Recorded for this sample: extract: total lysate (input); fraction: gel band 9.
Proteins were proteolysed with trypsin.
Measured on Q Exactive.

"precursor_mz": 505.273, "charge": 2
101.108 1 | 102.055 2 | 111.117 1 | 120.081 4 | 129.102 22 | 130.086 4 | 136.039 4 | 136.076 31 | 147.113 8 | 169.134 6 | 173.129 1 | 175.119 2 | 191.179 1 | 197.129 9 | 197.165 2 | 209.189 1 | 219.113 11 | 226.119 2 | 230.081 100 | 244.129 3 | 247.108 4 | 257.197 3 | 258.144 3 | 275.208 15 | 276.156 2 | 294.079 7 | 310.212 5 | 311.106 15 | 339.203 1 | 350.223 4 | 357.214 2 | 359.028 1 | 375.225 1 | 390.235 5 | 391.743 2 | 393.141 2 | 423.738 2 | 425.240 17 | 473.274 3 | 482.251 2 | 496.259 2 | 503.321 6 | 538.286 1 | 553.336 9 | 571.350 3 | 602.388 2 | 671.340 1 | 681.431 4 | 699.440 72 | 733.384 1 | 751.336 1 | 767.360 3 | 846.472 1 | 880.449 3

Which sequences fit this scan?
YM[Oxidation]PVLDKK
Confidence: 0.99
Other possibilities: -

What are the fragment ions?
ion	m/z
immonium K	101.108
y1-H2O+	129.102
y1-NH3+	130.086
immonium Y	136.076
y1+	147.113
internal PV-CO	169.134
internal PV	197.129
internal DK	244.129
b2-CH4SO+	247.108
y2-H2O+	257.197
y2+	275.208
internal PVL	310.212
b2+	311.106
y6++	350.223
internal LDK	357.214
y3+	390.235
y7-CH4SO++	391.743
y7++	423.738
internal PVLD	425.240
parent-CH4SO++	473.274
y4+	503.321
internal PVLDK	553.336
y5+	602.388
b6-CH4SO+	671.340
y6-H2O+	681.431
y6+	699.440
y7+	846.472

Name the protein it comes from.
CBS domain protein (C7S16_0358, A0AAW9D3Q0, Burkholderia thailandensis), residues 101 to 108.

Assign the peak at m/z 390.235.
The signal at m/z 390.235 corresponds to y3+, namely the last 3 residues (DKK), charge 1+.